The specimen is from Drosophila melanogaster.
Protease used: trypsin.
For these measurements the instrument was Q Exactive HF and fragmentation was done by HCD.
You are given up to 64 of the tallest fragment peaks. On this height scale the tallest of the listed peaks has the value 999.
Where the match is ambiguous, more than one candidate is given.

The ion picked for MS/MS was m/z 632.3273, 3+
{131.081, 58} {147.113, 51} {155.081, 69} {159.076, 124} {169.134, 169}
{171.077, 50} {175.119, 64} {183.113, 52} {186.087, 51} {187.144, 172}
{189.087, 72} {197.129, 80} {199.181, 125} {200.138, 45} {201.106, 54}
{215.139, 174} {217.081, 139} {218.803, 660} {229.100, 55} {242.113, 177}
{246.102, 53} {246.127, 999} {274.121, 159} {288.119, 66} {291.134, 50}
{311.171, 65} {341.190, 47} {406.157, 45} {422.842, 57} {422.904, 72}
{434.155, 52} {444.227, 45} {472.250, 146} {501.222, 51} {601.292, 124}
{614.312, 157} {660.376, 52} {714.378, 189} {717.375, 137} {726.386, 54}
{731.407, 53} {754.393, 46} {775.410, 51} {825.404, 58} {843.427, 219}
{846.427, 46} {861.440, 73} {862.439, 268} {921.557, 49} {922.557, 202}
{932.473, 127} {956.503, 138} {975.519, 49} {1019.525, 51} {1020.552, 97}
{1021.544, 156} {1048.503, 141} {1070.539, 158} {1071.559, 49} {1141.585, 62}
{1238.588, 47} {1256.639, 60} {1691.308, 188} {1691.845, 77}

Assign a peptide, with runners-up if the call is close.
C[+57.0215]ILGPVNANLELETSHK, probability 0.99

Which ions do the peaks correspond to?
{"y1 +K": 147.113, "y4 +TSH": 472.250, "y5 +E": 601.292, "y6 +L": 714.378, "y7 +E": 843.427, "y8 +L": 956.503, "y9 +N": 1070.539, "y10 +A": 1141.585, "b2 +C[+57.0215]I": 274.121, "b4 +LG": 444.227, "b7 +PVN": 754.393, "y7-H2O": 825.404, "y11-NH3": 1238.588, "y13-H2O 2+": 717.375, "a2": 246.127, "int(PVN)": 311.171}

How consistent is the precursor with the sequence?
The calculated m/z is 632.3279, so the error is -0.9 ppm.

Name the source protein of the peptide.
Presequence protease, mitochondrial (CG3107, Q9V9E3), residues 1013 to 1029.